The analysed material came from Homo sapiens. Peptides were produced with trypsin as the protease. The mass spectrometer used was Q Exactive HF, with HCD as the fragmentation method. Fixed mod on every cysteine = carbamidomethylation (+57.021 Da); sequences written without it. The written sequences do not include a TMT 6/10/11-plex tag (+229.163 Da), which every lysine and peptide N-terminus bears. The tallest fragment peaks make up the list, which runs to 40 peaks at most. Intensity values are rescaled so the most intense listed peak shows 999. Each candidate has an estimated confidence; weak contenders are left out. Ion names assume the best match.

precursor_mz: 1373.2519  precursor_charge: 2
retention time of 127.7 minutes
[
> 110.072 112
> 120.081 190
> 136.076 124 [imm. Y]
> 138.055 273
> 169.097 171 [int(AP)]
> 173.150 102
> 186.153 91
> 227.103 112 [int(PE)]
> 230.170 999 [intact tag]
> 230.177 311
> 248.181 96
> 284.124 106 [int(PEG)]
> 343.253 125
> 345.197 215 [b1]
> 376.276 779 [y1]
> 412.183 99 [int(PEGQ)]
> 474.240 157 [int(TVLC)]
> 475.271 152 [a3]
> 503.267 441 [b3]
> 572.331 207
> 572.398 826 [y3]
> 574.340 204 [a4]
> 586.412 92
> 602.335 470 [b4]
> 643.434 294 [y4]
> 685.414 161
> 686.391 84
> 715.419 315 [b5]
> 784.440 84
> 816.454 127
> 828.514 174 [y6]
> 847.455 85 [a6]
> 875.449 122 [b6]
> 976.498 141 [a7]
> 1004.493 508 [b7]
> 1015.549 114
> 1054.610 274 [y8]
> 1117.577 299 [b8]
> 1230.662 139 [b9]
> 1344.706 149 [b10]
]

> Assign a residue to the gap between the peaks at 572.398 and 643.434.
The interval measures 71.036 and matches alanine (A), residue mass 71.037.

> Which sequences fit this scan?
- DGTVLCELINALYPEGQAPVK, secure

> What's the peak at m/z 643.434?
It is y4 at m/z 643.434: the last 4 residues (APVK), charge 1+.

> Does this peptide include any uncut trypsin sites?
It has none.

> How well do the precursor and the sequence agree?
Computed m/z 1373.2485, giving +2.5 ppm error.

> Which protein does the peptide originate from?
Transgelin-2 (TAGLN2, P37802), residues 58 to 78.